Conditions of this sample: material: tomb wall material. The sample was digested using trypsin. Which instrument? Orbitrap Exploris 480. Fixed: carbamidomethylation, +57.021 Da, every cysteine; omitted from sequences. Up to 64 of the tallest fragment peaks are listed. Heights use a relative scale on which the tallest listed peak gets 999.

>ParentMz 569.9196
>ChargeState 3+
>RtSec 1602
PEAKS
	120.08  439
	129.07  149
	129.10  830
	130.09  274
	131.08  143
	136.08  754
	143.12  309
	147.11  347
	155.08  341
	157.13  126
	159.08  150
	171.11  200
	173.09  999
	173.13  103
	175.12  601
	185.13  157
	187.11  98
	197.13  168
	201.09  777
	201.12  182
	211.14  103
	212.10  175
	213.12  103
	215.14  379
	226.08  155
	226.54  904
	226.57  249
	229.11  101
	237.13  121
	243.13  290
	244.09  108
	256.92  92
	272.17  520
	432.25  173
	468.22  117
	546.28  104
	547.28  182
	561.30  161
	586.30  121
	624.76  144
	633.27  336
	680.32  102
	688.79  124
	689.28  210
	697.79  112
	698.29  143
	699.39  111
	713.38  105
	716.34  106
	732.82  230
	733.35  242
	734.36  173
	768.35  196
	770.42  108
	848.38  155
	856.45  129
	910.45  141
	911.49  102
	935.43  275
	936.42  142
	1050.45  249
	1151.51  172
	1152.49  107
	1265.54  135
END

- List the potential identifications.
  1. AEIENTDSDWDREK: 99%

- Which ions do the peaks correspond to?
  m/z 147.11: y1
m/z 432.25: y3
m/z 547.28: y4
m/z 733.35: y5
m/z 848.38: y6
m/z 935.43: y7
m/z 468.22: y7²⁺
m/z 1050.45: y8
m/z 1151.51: y9
m/z 1265.54: y10
m/z 633.27: y10²⁺
m/z 697.79: y11²⁺
m/z 201.09: b2
m/z 129.10: y1-H2O
m/z 130.09: y1-NH3
m/z 716.34: y5-NH3
m/z 624.76: y10-NH3²⁺
m/z 688.79: y11-H2O²⁺
m/z 689.28: y11-NH3²⁺
m/z 173.09: a2

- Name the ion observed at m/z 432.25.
  Peak at m/z 432.25, assigned y3: the last 3 residues (REK), charge 1+.

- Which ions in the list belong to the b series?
  b2.

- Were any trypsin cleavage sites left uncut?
  1 in total, after R12.